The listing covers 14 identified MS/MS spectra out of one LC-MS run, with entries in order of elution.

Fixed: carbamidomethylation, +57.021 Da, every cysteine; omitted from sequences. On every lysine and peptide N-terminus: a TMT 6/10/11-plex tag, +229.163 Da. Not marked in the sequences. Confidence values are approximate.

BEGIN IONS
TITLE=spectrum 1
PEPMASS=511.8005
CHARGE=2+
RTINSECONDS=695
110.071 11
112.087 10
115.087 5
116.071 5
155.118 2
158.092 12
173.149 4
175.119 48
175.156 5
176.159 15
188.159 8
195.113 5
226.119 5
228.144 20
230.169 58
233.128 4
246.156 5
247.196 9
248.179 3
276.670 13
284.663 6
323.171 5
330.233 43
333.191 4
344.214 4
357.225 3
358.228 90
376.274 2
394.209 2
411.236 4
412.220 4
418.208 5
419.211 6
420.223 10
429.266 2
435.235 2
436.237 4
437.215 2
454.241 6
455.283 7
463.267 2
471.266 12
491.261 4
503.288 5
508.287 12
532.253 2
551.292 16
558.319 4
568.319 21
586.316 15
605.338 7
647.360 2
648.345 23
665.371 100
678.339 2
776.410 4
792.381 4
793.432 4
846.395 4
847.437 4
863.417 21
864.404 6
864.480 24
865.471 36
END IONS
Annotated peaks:
175.12 → y1 +R
246.16 → y2 +A
471.27 → y4 +PQ
568.32 → y5 +P
284.66 → y5++
665.37 → y6 +P
333.19 → y6++
358.23 → b1 +Q
455.28 → b2 +P
158.09 → y1-NH3
228.14 → y2-H2O
454.24 → y4-NH3
551.29 → y5-NH3
648.35 → y6-NH3
330.23 → a1
503.29 → parent-NH3++
195.11 → internal PP
226.12 → internal PQ
323.17 → internal PPQ
394.21 → internal PPQA
420.22 → internal PPPQ
491.26 → internal PPPQA
112.09 → imm. R-NH3
230.17 → intact tag
Suggested sequence: QPPPQAR
Estimated confidence: strong, 95%
Other contenders: none found
Monoisotopic mass: 1021.5872 Da | Precursor mass error: -0.7 ppm | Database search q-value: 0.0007

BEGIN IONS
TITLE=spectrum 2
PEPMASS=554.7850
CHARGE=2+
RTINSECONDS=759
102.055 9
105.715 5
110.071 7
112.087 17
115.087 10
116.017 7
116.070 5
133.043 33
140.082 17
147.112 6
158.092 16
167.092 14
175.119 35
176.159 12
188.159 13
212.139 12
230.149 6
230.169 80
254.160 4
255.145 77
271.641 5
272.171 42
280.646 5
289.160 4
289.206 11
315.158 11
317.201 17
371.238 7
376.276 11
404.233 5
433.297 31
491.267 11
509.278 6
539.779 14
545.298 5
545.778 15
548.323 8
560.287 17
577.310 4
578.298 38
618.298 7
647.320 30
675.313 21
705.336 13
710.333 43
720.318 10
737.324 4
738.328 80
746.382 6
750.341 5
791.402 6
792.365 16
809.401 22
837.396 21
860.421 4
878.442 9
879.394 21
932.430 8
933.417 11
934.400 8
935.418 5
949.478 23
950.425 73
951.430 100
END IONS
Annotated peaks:
175.12 → y1 +R
272.17 → y2 +P
371.24 → y3 +V
618.30 → y5 +SC
705.34 → y6 +S
792.37 → y7 +S
317.20 → b1 +S
404.23 → b2 +S
491.27 → b3 +S
578.30 → b4 +S
738.33 → b5 +C
837.40 → b6 +V
158.09 → y1-NH3
254.16 → y2-H2O
255.15 → y2-NH3
560.29 → b4-H2O
720.32 → b5-H2O
289.21 → a1
710.33 → a5
809.40 → a6
545.78 → parent-H2O++
112.09 → imm. R-NH3
133.04 → imm. C(cam)
230.17 → intact tag
Suggested sequence: SSSSCVPR
Estimated confidence: very strong, 99%
Other contenders: none found
Monoisotopic mass: 1107.5545 Da | Precursor mass error: +0.8 ppm | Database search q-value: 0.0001

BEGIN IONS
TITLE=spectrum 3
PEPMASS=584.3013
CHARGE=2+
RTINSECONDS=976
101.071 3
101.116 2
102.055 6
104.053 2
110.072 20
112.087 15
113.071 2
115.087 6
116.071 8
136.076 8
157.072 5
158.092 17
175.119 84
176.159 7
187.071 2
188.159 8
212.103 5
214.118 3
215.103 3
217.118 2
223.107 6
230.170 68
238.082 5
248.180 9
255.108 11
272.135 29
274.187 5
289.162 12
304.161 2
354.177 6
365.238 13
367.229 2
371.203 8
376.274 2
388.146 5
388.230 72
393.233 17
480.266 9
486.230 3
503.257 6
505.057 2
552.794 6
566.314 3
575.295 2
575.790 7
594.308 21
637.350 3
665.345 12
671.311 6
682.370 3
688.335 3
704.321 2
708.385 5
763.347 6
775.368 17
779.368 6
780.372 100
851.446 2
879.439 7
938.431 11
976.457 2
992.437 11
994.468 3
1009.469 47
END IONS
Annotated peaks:
175.12 → y1 +R
289.16 → y2 +N
388.23 → y3 +V
503.26 → y4 +D
688.34 → y6 +NA
775.37 → y7 +S
393.23 → b1 +Y
480.27 → b2 +S
594.31 → b3 +N
665.35 → b4 +A
780.37 → b5 +D
879.44 → b6 +V
158.09 → y1-NH3
272.14 → y2-NH3
371.20 → y3-NH3
486.23 → y4-NH3
671.31 → y6-NH3
763.35 → b5-NH3
976.46 → b7-NH3
365.24 → a1
566.31 → a3
637.35 → a4
851.45 → a6
575.30 → parent-H2O++
575.79 → parent-NH3++
187.07 → internal AD
214.12 → internal VN
215.10 → internal DV
388.15 → internal SNAD
112.09 → imm. R-NH3
136.08 → imm. Y
230.17 → intact tag
Suggested sequence: YSNADVNR
Estimated confidence: very strong, 99%
Other contenders: none found
Monoisotopic mass: 1166.5883 Da | Precursor mass error: -0.2 ppm | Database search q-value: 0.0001

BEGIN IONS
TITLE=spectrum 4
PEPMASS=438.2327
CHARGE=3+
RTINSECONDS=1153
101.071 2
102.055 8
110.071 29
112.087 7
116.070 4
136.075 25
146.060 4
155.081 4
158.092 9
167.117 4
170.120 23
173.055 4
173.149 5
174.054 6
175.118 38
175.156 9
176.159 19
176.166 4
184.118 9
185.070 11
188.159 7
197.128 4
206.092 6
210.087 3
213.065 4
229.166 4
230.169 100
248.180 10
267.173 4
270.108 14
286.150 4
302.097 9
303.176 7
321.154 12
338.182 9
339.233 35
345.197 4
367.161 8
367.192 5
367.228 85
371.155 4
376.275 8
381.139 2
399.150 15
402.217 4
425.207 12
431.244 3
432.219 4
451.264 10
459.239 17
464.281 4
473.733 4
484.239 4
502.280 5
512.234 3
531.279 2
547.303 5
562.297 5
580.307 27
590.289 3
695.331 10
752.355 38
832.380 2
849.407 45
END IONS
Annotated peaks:
175.12 → y1 +R
338.18 → y2 +Y
451.26 → y3 +I
580.31 → y4 +E
695.33 → y5 +D
752.36 → y6 +G
849.41 → y7 +P
425.21 → y7++
473.73 → y8++ +P
367.23 → b1 +H
184.12 → b1++
464.28 → b2 +P
367.19 → b5++ +PGD
158.09 → y1-NH3
321.15 → y2-NH3
562.30 → y4-H2O
832.38 → y7-NH3
339.23 → a1
155.08 → internal PG
173.06 → internal GD
270.11 → internal PGD
302.10 → internal GDE
367.16 → internal PPGD
399.15 → internal PGDE
512.23 → internal PGDEI
102.06 → imm. E
110.07 → imm. H
112.09 → imm. R-NH3
136.08 → imm. Y
230.17 → intact tag
Suggested sequence: HPPGDEIYR
Estimated confidence: very strong, 99%
Other contenders: none found
Monoisotopic mass: 1311.6774 Da | Precursor mass error: -0.9 ppm | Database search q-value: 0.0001

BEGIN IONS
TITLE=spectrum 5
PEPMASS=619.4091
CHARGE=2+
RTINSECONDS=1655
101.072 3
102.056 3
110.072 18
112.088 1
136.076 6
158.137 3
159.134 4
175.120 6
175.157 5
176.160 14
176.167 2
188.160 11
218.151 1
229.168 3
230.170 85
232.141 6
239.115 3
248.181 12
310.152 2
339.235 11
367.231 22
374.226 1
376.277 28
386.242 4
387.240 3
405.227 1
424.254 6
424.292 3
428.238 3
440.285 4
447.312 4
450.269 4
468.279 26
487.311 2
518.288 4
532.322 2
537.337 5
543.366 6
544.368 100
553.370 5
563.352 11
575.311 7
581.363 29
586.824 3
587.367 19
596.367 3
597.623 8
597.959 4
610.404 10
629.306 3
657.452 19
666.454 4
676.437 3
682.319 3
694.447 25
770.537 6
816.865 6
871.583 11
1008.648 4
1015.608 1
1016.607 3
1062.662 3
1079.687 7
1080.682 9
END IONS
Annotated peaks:
376.28 → y1 +K
447.31 → y2 +A
544.37 → y3 +P
657.45 → y4 +I
770.54 → y5 +I
871.58 → y6 +T
367.23 → b1 +H
468.28 → b2 +T
581.36 → b3 +I
694.45 → b4 +I
450.27 → b2-H2O
563.35 → b3-H2O
676.44 → b4-H2O
339.24 → a1
440.29 → a2
553.37 → a3
666.45 → a4
610.40 → parent-H2O++
110.07 → imm. H
230.17 → intact tag
Suggested sequence: HTIIPAK
Estimated confidence: strong, 90%
Other contenders: none found
Monoisotopic mass: 1236.7960 Da | Precursor mass error: +6.2 ppm | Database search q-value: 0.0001

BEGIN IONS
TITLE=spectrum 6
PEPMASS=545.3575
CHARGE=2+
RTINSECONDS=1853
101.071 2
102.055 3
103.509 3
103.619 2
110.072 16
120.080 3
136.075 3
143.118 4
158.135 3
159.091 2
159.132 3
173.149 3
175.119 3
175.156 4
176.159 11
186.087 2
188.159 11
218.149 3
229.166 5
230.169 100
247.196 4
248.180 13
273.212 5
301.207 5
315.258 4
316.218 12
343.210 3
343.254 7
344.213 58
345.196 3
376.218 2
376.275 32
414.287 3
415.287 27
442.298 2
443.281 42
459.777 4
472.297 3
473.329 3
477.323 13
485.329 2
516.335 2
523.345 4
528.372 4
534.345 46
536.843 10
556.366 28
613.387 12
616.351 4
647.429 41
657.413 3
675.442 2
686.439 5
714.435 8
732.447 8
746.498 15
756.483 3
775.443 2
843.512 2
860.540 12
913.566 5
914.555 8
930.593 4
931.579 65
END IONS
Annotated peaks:
376.28 → y1 +K
477.32 → y2 +T
534.35 → y3 +G
647.43 → y4 +L
301.21 → b1 +A
443.28 → b3 +AA
556.37 → b4 +L
613.39 → b5 +G
714.44 → b6 +T
516.34 → y3-H2O
273.21 → a1
415.29 → a3
528.37 → a4
686.44 → a6
536.84 → parent-NH3++
230.17 → intact tag
Suggested sequence: AAALGTK
Estimated confidence: very strong, 98%
Other contenders: none found
Monoisotopic mass: 1088.6959 Da | Precursor mass error: +4.1 ppm | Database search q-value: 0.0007

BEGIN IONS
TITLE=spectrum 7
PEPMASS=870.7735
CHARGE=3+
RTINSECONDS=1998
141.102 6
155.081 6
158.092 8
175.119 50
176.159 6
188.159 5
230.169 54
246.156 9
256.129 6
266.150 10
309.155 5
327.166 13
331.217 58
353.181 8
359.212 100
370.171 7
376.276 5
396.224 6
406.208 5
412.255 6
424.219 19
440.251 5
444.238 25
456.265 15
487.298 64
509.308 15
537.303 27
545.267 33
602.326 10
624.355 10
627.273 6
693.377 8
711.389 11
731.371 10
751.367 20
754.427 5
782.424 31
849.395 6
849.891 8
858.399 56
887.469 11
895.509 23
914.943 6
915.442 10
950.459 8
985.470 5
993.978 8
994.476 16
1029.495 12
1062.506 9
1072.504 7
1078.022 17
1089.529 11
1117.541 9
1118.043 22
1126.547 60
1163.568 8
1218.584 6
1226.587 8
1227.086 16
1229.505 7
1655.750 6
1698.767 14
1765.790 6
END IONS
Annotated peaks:
175.12 → y1 +R
246.16 → y2 +A
487.30 → y5 +AAV
602.33 → y6 +D
731.37 → y7 +E
887.47 → y8 +R
444.24 → y8++
1089.53 → y10 +SD
545.27 → y10++
858.40 → y17++
914.94 → y18++ +L
950.46 → y19++ +A
993.98 → y20++ +S
1029.50 → y21++ +A
1078.02 → y22++ +P
1126.55 → y23++ +P
751.37 → y23+++
359.21 → b1 +E
456.27 → b2 +P
624.36 → b4 +PA
711.39 → b5 +S
782.42 → b6 +A
895.51 → b7 +L
1062.51 → b19++
1218.58 → b23++
158.09 → y1-NH3
985.47 → y9-NH3
1072.50 → y10-NH3
1698.77 → y17-NH3
849.40 → y17-H2O++
849.89 → y17-NH3++
1117.54 → y23-H2O++
1118.04 → y23-NH3++
693.38 → b5-H2O
331.22 → a1
754.43 → a6
155.08 → internal PG
256.13 → internal PAS
266.15 → internal PPA
327.17 → internal PASA
353.18 → internal PPAS
370.17 → internal PGSQ
424.22 → internal PPASA
440.25 → internal PASAL
537.30 → internal PPASAL
230.17 → intact tag
915.44 → y18++ M+1
994.48 → y20++ M+1
Suggested sequence: EPPASALPGSQAADSDREDAAVAR
Estimated confidence: very strong, 99%
Other contenders: none found
Monoisotopic mass: 2609.2884 Da | Precursor mass error: +3.9 ppm | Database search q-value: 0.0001

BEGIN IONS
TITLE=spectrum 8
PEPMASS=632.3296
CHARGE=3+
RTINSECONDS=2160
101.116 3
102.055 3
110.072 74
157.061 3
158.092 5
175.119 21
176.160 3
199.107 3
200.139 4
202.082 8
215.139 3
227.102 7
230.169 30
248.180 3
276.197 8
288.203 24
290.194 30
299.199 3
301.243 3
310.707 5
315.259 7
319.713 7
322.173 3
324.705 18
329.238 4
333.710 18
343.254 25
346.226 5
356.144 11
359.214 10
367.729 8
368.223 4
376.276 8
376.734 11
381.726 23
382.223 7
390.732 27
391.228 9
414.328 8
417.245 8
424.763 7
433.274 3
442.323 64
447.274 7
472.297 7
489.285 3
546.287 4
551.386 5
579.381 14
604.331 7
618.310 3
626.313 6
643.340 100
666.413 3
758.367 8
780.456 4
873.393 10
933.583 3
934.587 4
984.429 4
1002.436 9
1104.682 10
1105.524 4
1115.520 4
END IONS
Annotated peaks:
175.12 → y1 +R
288.20 → y2 +I
417.25 → y3 +E
546.29 → y4 +E
643.34 → y5 +P
322.17 → y5++
758.37 → y6 +D
873.39 → y7 +D
1002.44 → y8 +E
1115.52 → y9 +L
343.25 → b1 +L
442.32 → b2 +V
579.38 → b3 +H
290.19 → b3++
666.41 → b4 +S
333.71 → b4++
780.46 → b5 +N
390.73 → b5++
447.27 → b6++ +L
158.09 → y1-NH3
984.43 → y8-H2O
324.71 → b4-H2O++
381.73 → b5-H2O++
618.31 → b9-NH3++
315.26 → a1
414.33 → a2
551.39 → a3
199.11 → internal PE-CO
202.08 → internal SN
227.10 → internal PE
356.14 → internal PEE
102.06 → imm. E
110.07 → imm. H
230.17 → intact tag
Suggested sequence: LVHSNLEDDPEEIR
Estimated confidence: very strong, 99%
Other contenders: none found
Monoisotopic mass: 1893.9635 Da | Precursor mass error: +1.8 ppm | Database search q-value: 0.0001

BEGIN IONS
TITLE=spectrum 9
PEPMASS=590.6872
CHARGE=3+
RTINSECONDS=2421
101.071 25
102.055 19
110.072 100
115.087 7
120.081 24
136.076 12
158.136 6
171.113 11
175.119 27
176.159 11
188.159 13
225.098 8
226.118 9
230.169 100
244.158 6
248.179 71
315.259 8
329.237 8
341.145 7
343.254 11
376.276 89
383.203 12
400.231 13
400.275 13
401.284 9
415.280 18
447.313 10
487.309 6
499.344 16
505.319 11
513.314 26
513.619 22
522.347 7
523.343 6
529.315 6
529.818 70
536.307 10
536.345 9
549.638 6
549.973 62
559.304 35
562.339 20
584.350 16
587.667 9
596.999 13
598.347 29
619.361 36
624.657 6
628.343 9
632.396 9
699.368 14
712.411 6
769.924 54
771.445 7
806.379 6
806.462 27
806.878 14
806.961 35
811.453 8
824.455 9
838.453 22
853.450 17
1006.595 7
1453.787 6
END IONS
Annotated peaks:
376.28 → y1 +K
536.31 → y2 +C
699.37 → y3 +Y
343.25 → b1 +L
415.28 → b3++ +KE
536.35 → b5++ +LE
315.26 → a1
102.06 → imm. E
136.08 → imm. Y
230.17 → intact tag
Suggested sequence: LKELEYCK
Estimated confidence: strong, 90%
Other contenders: none found
Monoisotopic mass: 1769.0366 Da | Precursor mass error: +1.8 ppm | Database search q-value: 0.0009

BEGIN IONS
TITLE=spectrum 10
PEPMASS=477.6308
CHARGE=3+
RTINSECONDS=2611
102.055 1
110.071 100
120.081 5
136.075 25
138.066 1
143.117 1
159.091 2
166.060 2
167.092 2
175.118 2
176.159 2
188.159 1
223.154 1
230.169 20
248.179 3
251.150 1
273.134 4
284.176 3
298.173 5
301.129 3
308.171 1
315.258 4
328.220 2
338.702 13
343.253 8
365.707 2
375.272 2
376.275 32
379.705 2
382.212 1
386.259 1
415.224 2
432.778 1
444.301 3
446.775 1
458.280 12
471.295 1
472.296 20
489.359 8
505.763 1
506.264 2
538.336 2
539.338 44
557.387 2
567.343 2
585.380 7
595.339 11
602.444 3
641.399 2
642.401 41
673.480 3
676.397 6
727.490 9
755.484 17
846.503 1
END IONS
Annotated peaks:
376.28 → y1 +K
539.34 → y2 +Y
676.40 → y3 +H
338.70 → y3++
846.50 → y5 +GL
343.25 → b1 +I
472.30 → b2 +E
585.38 → b3 +I
642.40 → b4 +G
755.48 → b5 +L
446.78 → b6++ +H
315.26 → a1
444.30 → a2
557.39 → a3
727.49 → a5
223.15 → internal LH-CO
251.15 → internal LH
273.13 → internal HY-CO
301.13 → internal HY
308.17 → internal GLH
102.06 → imm. E
110.07 → imm. H
136.08 → imm. Y
230.17 → intact tag
Suggested sequence: IEIGLHYK
Estimated confidence: very strong, 99%
Other contenders: none found
Monoisotopic mass: 1429.8699 Da | Precursor mass error: +0.5 ppm | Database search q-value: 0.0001

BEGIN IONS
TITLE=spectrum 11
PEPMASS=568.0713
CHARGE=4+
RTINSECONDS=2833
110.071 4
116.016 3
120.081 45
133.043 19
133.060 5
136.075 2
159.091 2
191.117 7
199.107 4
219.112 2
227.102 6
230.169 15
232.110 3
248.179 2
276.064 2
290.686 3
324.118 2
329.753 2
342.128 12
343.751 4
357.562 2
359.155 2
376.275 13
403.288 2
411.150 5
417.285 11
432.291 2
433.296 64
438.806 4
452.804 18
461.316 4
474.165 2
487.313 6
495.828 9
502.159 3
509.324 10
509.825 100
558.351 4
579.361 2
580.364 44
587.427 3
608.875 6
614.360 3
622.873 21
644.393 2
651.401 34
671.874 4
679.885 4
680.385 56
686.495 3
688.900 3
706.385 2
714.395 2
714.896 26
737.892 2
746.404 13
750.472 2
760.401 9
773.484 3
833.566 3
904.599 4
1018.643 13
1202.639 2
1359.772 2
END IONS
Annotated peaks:
376.28 → y1 +K
433.30 → y2 +G
580.36 → y3 +F
290.69 → y3++
651.40 → y4 +A
750.47 → y5 +V
587.43 → b1 +K
686.50 → b2 +V
343.75 → b2++
833.57 → b3 +F
417.29 → b3++
904.60 → b4 +A
452.80 → b4++
1018.64 → b5 +N
509.83 → b5++
558.35 → b6++ +P
622.87 → b7++ +E
1359.77 → b8 +D
680.39 → b8++
760.40 → b9++ +C
614.36 → b7-NH3++
671.87 → b8-NH3++
191.12 → internal FA-CO
199.11 → internal PE-CO
219.11 → internal FA
227.10 → internal PE
276.06 → internal DC
324.12 → internal PED-H2O
342.13 → internal PED
502.16 → internal PEDC
120.08 → imm. F
133.04 → imm. C(cam)
230.17 → intact tag
Suggested sequence: KVFANPEDCVAFGK
Estimated confidence: very strong, 99%
Other contenders: none found
Monoisotopic mass: 2268.2545 Da | Precursor mass error: +0.7 ppm | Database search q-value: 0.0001

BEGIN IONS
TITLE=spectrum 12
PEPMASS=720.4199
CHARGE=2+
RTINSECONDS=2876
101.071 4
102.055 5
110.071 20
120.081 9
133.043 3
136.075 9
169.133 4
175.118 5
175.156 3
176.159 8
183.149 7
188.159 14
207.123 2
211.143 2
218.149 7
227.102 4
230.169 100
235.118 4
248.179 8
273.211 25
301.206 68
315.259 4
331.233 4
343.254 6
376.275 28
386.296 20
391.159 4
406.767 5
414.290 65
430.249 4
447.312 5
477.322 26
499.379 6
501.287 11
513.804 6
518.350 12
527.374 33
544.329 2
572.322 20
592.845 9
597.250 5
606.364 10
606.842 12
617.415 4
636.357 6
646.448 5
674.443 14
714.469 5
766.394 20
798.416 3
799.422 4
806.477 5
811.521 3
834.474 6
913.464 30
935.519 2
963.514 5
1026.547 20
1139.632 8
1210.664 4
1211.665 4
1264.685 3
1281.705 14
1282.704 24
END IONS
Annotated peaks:
376.28 → y1 +K
477.32 → y2 +T
606.36 → y3 +E
766.39 → y4 +C
913.46 → y5 +F
1026.55 → y6 +I
1139.63 → y7 +I
301.21 → b1 +A
414.29 → b2 +I
527.37 → b3 +I
674.44 → b4 +F
834.47 → b5 +C
963.51 → b6 +E
273.21 → a1
386.30 → a2
499.38 → a3
646.45 → a4
806.48 → a5
935.52 → a6
102.06 → imm. E
120.08 → imm. F
133.04 → imm. C(cam)
230.17 → intact tag
Suggested sequence: AIIFCETK
Estimated confidence: very strong, 99%
Other contenders: none found
Monoisotopic mass: 1438.8260 Da | Precursor mass error: -0.5 ppm | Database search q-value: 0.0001

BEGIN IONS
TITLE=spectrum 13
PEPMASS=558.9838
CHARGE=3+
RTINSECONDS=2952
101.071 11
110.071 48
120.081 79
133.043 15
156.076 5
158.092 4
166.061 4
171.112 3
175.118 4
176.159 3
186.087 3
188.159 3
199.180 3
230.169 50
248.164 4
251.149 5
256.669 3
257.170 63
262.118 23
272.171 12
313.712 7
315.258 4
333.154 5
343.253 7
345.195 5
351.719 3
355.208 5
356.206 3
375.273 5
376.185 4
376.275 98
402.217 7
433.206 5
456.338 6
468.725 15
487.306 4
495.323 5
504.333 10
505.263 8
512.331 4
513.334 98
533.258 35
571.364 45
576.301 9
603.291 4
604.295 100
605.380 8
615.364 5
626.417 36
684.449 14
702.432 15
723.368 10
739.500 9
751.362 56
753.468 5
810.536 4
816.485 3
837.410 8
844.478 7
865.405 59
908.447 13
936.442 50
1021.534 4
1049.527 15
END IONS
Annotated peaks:
376.28 → y1 +K
513.33 → y2 +H
257.17 → y2++
626.42 → y3 +I
313.71 → y3++
739.50 → y4 +L
810.54 → y5 +A
345.20 → b1 +D
402.22 → b2 +G
533.26 → b3 +M
604.30 → b4 +A
751.36 → b5 +F
865.41 → b6 +N
936.44 → b7 +A
1049.53 → b8 +L
495.32 → y2-H2O
505.26 → a3
576.30 → a4
723.37 → a5
837.41 → a6
908.45 → a7
1021.53 → a8
158.09 → internal NA-CO
186.09 → internal NA
251.15 → internal IH
262.12 → internal FN
333.15 → internal AFN
110.07 → imm. H
120.08 → imm. F
230.17 → intact tag
Suggested sequence: DGMAFNALIHK
Estimated confidence: very strong, 99%
Other contenders: none found
Monoisotopic mass: 1673.9329 Da | Precursor mass error: -2.0 ppm | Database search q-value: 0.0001

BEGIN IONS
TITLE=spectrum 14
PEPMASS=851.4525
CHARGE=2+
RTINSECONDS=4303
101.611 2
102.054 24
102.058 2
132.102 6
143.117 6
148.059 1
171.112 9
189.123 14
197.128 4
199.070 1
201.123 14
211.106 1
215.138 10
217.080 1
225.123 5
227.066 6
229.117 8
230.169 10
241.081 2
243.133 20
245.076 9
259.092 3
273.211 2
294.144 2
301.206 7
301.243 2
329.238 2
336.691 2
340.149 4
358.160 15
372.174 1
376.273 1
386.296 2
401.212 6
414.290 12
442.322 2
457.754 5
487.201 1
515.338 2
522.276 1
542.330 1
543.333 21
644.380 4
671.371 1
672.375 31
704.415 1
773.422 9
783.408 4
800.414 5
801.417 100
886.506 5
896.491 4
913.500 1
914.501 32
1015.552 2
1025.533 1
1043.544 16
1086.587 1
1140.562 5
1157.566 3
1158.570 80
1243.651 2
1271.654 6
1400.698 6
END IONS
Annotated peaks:
132.10 → y1 +L
189.12 → y2 +G
301.21 → b1 +A
414.29 → b2 +L
543.33 → b3 +E
672.38 → b4 +E
801.42 → b5 +E
914.50 → b6 +L
1043.54 → b7 +E
1158.57 → b8 +D
1271.65 → b9 +L
1400.70 → b10 +E
171.11 → y2-H2O
783.41 → b5-H2O
896.49 → b6-H2O
1025.53 → b7-H2O
1140.56 → b8-H2O
273.21 → a1
386.30 → a2
515.34 → a3
644.38 → a4
773.42 → a5
886.51 → a6
1015.55 → a7
1243.65 → a9
201.12 → internal DL-CO
215.14 → internal LE-CO
217.08 → internal ED-CO
225.12 → internal LE-H2O
227.07 → internal ED-H2O
229.12 → internal DL
241.08 → internal EE-H2O
243.13 → internal LE
245.08 → internal ED
259.09 → internal EE
340.15 → internal LED-H2O
358.16 → internal LED
372.17 → internal LEE
487.20 → internal ELED
102.05 → imm. E
230.17 → intact tag
Suggested sequence: ALEEELEDLELGL
Estimated confidence: very strong, 99%
Other contenders: none found
Monoisotopic mass: 1700.8923 Da | Precursor mass error: -1.1 ppm | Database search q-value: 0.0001

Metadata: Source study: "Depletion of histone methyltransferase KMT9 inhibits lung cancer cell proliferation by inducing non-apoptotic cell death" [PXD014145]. Sample from Homo sapiens. Recorded for this sample: strain: A549; material: cells; time: 3 days after transfection; medium: DMEM with 10% fetal calf serum; mixed conditions: siControl and siKMT9alpha knock-down, 4 replicates each. Protease for the digest: trypsin. Spectra were acquired by HCD fragmentation; the instrument was Q Exactive.